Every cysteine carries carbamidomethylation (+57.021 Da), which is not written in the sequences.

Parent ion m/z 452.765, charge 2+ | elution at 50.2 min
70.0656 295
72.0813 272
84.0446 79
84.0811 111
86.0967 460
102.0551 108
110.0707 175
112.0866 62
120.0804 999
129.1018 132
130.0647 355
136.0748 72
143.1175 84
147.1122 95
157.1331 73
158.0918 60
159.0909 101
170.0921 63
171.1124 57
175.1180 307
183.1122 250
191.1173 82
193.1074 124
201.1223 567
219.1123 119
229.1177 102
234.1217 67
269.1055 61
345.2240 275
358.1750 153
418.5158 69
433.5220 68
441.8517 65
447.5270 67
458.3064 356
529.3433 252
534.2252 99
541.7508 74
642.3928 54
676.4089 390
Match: EVFALAVR
Reliability: near certain, 99%
Close rivals: none in contention
Formula: C42H69N11O11; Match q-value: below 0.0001; From protein: MPN domain-containing protein (NITMOv2_2056, A0A0K2GC03); Precursor neutral mass: 903.515 Da
Peaks accounted for: 120.08 [imm F]; 201.12 [a2]; 86.10 [imm L/I]; 676.41 [y6]; 458.31 [y4]; 175.12 [y1]; 345.22 [y3]; 72.08 [imm V]; 529.34 [y5]; 358.18 [b3-H2O]; 219.11 [int(FA)]; 102.06 [a1]; 229.12 [b2]; 143.12 [int(AV-CO)]; 191.12 [int(FA-CO)]; 84.04 [imm E-H2O]; 112.09 [imm R-NH3]; 158.09 [y1-NH3]; 171.11 [int(AV)]

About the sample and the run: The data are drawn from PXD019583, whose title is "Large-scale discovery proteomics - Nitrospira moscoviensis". The biological source of the sample is Nitrospira moscoviensis. Experimental condition: run type: fraction series; strain: M-1; genome: NZ_CP011801.1; material: cells; medium: NOB mineral salts medium with nitrite; setting: membrane bioreactor, steady state; extract: soluble protein fraction, high pH reversed-phase fractionated; fraction: high pH fraction 8. Protease used: trypsin. Acquisition instrument: Q Exactive.